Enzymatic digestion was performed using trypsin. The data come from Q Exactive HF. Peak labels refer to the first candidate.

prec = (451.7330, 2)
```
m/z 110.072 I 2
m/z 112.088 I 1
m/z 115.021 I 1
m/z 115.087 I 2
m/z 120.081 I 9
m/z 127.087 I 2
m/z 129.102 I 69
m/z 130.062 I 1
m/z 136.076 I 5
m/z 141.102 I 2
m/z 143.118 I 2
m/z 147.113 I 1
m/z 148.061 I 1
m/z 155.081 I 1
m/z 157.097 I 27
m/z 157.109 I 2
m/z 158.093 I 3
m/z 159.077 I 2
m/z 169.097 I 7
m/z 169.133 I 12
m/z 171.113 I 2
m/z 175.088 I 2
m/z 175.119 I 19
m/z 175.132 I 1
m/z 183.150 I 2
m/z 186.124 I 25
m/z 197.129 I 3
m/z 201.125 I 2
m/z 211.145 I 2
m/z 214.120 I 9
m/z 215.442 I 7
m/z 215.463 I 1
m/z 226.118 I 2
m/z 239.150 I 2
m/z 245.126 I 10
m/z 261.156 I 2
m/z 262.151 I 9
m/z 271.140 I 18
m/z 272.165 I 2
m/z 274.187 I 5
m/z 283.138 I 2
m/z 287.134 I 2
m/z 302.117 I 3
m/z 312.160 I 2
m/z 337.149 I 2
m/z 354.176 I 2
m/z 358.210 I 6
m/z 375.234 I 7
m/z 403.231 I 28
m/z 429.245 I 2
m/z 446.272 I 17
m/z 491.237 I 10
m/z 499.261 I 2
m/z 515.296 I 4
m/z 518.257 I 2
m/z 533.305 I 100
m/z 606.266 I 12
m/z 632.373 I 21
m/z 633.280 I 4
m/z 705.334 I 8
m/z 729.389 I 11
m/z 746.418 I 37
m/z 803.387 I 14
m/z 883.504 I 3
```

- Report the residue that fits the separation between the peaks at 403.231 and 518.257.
  Observed 115.026, residue mass 115.027, matched to aspartate (D).

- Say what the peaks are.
  148.061 (y1), 403.231 (y3), 518.257 (y4), 633.280 (y5), 803.387 (y7), 157.097 (b2), 287.134 (y2-NH3), 129.102 (a2), 112.088 (imm. R-NH3)

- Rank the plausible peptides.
  VGIDDVRE (prob. 99%)

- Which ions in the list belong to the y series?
  y1, y3, y4, y5 and y7.

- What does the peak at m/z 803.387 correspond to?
  The peak at m/z 803.387 is y7: the last 7 residues (GIDDVRE), charge 1+.

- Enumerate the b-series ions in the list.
  b2.